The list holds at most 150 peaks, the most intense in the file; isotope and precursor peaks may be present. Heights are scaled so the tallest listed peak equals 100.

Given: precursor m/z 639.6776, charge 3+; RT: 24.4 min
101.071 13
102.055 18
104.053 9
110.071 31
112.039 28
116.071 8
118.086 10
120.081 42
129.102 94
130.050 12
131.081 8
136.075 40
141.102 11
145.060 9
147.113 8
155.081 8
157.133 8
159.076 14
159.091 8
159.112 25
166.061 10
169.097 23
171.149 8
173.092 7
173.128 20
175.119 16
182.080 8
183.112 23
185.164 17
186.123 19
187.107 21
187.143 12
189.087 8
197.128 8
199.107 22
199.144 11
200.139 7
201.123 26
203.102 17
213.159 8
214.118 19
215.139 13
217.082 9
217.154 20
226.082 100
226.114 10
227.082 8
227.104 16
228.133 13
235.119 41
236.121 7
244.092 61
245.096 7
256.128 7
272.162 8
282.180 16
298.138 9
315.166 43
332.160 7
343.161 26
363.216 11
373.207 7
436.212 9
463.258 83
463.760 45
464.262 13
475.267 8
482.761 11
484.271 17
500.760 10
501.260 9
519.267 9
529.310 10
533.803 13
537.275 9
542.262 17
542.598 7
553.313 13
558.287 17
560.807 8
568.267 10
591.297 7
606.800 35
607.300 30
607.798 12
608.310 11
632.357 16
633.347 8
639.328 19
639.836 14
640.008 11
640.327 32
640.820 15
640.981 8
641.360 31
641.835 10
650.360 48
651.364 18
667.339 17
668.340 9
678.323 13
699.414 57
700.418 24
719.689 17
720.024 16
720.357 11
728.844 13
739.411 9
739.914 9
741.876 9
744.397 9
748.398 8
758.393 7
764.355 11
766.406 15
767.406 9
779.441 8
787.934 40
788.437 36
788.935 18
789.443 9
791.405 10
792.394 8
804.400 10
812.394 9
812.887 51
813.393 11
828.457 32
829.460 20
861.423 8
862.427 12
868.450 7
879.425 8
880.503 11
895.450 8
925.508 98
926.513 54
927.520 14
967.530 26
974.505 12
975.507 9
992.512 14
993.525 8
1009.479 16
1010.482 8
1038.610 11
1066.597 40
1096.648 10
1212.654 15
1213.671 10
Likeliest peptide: [Acetyl]-SNVPHKSSLPEGIRPGTV
Confidence: 99%
Formula: C83H137N25O27; Monoisotopic mass: 1916.0116 Da; Mass error: -0.3 ppm; From protein: Galectin-7 (LGALS7, P47929); Position in protein: 2-19
Fragment annotation:
- a1, 102.055
- imm. H, 110.071
- y1, 118.086
- b1, 130.050
- y2-H2O, 201.123
- b2-H2O, 226.082
- b2, 244.092
- b2 iso1, 245.096
- internal-PGT, 256.128
- a3, 315.166
- b3, 343.161
- internal-PHK, 363.216
- y4, 373.207
- y9^2, 463.258
- y9^2 iso1, 463.760
- y9^2 iso2, 464.262
- y5, 529.310
- internal-PHKSS, 537.275
- internal-PHKSSL, 650.360
- internal-PHKSSL iso1, 651.364
- y7, 699.414
- y7 iso1, 700.418
- y14^2, 739.411
- y14^2 iso1, 739.914
- y15^2, 787.934
- y15^2 iso1, 788.437
- y15^2 iso2, 788.935
- y15^2 iso3, 789.443
- b7, 792.394
- y8, 828.457
- y8 iso1, 829.460
- b8-H2O, 861.423
- b8, 879.425
- y9, 925.508
- y9 iso1, 926.513
- y9 iso2, 927.520
- b9-H2O, 974.505
- b9-H2O iso1, 975.507
- b9, 992.512
- y12, 1212.654

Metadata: The sample material stems from Homo sapiens. The peptide ions were fragmented by HCD.